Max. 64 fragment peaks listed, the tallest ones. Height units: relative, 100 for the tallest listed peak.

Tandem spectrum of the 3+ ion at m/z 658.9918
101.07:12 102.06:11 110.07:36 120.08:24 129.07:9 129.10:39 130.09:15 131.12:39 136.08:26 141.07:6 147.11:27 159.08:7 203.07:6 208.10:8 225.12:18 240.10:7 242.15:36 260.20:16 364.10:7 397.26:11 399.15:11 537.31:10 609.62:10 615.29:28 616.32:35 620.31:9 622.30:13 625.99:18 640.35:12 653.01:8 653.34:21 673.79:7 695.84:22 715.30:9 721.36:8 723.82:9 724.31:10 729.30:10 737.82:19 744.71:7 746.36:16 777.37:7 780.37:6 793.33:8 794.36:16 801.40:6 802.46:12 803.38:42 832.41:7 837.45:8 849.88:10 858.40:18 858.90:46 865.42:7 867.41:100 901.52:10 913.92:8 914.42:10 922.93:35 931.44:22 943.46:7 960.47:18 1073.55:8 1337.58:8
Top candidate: IQQNTFTRWC[+57.0215]NEHLK
Estimated confidence: 99%
Modifications: carbamidomethylation on C10; Precursor mass error: +0.3 ppm; Neutral mass: 1973.954 Da; Residues whose order the peaks leave open: T7-E12
Marked peaks: immonium Q at 101.07, immonium E at 102.06, immonium H at 110.07, immonium F at 120.08, y1-H2O at 129.10, y1-NH3 at 130.09, y1 at 147.11, b2-NH3 at 225.12, b2 at 242.15, y2 at 260.20, y3 at 397.26, y9++ at 622.30, y10++ at 695.84, y11++ at 746.36, y12++ at 803.38, y13-NH3++ at 858.90, y13++ at 867.41, y14-NH3++ at 922.93, y14++ at 931.44

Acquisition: Organism(s): Homo sapiens. Proteins were digested with trypsin. How were the ions fragmented? By HCD.